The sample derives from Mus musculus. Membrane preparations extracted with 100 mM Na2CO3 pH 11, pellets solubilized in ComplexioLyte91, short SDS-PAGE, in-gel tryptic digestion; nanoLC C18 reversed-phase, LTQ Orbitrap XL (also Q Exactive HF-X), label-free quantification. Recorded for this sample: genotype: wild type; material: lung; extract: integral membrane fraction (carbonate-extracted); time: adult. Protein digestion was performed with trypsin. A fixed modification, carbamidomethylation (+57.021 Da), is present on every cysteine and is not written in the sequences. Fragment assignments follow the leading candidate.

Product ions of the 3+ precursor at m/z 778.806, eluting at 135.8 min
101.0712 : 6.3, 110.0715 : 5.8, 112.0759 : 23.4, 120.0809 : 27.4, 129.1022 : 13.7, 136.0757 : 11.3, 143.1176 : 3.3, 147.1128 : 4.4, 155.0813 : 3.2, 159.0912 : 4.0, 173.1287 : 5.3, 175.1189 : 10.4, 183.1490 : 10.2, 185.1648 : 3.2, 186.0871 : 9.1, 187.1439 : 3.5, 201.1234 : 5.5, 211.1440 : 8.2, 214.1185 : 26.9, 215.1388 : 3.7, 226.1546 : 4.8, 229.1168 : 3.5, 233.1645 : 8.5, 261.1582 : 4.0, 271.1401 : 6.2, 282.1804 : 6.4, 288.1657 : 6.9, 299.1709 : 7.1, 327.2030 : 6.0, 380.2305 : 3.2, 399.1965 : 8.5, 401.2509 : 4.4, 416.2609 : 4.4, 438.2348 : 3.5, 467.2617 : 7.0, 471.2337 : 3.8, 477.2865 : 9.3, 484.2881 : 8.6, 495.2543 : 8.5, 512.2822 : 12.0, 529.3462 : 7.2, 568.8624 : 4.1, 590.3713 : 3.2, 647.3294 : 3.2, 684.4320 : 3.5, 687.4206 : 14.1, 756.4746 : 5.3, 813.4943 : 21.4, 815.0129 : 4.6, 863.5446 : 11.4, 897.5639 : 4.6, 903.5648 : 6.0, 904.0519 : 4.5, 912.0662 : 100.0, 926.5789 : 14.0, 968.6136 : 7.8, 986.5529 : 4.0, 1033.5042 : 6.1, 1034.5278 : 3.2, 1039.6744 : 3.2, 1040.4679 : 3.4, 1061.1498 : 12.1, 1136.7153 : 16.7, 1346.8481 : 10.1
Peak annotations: y(1)+ +R (175.1189), y(3)+ +QL (416.2609), y(4)+ +L (529.3462), y(6)+ +NL (756.4746), y(7)+ +G (813.4943), y(8)+ +L (926.5789), y(10)+ +PI (1136.7153), y(10)++ (568.8624), y(12)+ +PL (1346.8481), y(15)++ +GPK (815.0129), y(16)++ +P (863.5446), y(17)++ +P (912.0662), y(18)++ +L (968.6136), y(20)++ +GQ (1061.1498), b(2)+ +GK[+27.9949] (214.1185), b(3)+ +G (271.1401), b(3)++ (136.0757), b(4)+ +Q (399.1965), b(5)+ +L (512.2822), b(5)-NH3+ (495.2543), a(5)+ (484.2881), PG internal (155.0813), LP-CO internal (183.1490), GQ internal (186.0871), LP internal (211.1440), PK internal (226.1546), GQL internal (299.1709), PGPK internal (380.2305), imm Q (101.0712)
Candidate sequences:
#1 GK[+27.9949]GQLPPGPKPLPILGNLLQLR | uncertain, 60%
#2 [+27.9949]-GKGQLPPGPKPLPILGNLLQLR | outside chance, 30%